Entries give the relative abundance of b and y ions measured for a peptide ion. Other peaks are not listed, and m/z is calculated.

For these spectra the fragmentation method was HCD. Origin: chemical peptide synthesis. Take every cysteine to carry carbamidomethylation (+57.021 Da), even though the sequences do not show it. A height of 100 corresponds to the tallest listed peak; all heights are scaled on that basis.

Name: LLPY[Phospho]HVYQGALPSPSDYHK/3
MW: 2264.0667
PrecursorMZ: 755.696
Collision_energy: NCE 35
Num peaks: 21
147.113 10 y1
227.175 21 b2
284.172 22 y2
373.677 12 y6++
447.235 20 y3
465.719 12 y8++
562.262 8 y4
576.268 3 b9++
649.294 8 y5
704.317 5 b5
746.347 75 y6
803.385 13 b6
833.379 23 y7
930.432 100 y8
966.448 8 b7
1043.516 8 y9
1114.553 3 y10
1151.529 3 b9
1171.574 4 y11
1222.566 19 b10
1462.696 4 y13

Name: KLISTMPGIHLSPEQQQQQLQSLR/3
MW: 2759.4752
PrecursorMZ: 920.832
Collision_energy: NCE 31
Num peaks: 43
175.119 28 y1
242.186 30 b2
288.203 9 y2
355.270 31 b3
375.235 34 y3
442.302 9 b4
503.294 30 y4
539.807 43 b10++
543.350 9 b5
596.350 7 b11++
616.378 27 y5
639.866 16 b12++
674.391 28 b6
741.887 24 y12++
744.436 31 y6
752.913 3 b14++
785.403 13 y13++
816.943 4 b15++
828.465 9 b8
872.495 36 y7
880.972 3 b16++
910.474 36 y15++
941.549 48 b9
995.527 6 y17++
1000.553 37 y8
1044.053 84 y18++
1078.608 12 b10
1109.573 15 y19++
1128.612 30 y9
1129.602 16 b20++
1160.097 10 y20++
1191.692 9 b11
1193.631 4 b21++
1203.613 34 y21++
1256.671 28 y10
1260.155 36 y22++
1278.724 13 b12
1316.697 15 y23++
1385.713 10 y11
1482.766 100 y12
1569.798 81 y13
1682.882 25 y14
1819.941 10 y15

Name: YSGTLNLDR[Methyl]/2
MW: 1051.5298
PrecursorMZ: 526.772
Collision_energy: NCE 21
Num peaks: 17
189.135 5 y1
251.103 56 b2
304.162 10 y2
308.124 3 b3
322.690 2 y5++
401.725 10 y7++
409.172 14 b4
417.246 10 y3
445.241 16 y8++
522.256 9 b5
531.289 44 y4
636.299 2 b6
644.373 39 y5
745.420 13 y6
802.442 100 y7
864.410 1 b8
889.474 41 y8

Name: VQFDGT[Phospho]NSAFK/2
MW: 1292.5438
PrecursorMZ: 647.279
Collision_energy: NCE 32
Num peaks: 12
147.113 18 y1
228.134 100 b2
294.181 13 y2
365.218 10 y3
375.203 5 b3
452.250 16 y4
490.230 3 b4
566.293 25 y5
747.307 2 y6
804.329 18 y7
919.356 25 y8
1066.424 62 y9

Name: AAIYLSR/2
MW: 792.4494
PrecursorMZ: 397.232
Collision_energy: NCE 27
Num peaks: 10
143.081 17 b2
175.119 19 y1
256.166 9 b3
262.151 10 y2
269.653 2 y4++
326.195 6 y5++
375.235 45 y3
538.298 100 y4
651.382 36 y5
722.420 5 y6

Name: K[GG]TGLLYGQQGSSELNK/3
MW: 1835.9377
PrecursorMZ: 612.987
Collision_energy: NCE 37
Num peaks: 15
147.113 19 y1
261.156 69 y2
344.193 13 b2
374.240 38 y3
401.214 6 b3
503.282 17 y4
514.298 42 b4
590.314 27 y5
627.382 100 b5
677.346 32 y6
734.368 96 y7
790.446 35 b6
847.467 10 b7
862.427 22 y8
1047.506 9 y10

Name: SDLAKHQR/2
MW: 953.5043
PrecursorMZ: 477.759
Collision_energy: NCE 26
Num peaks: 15
175.119 13 y1
203.066 9 b2
284.669 7 y4++
303.178 17 y2
316.150 37 b3
320.188 21 y5++
376.730 100 y6++
387.187 21 b4
434.243 14 y7++
440.236 64 y3
515.282 5 b5
568.331 35 y4
639.369 35 y5
752.453 8 y6
780.400 7 b7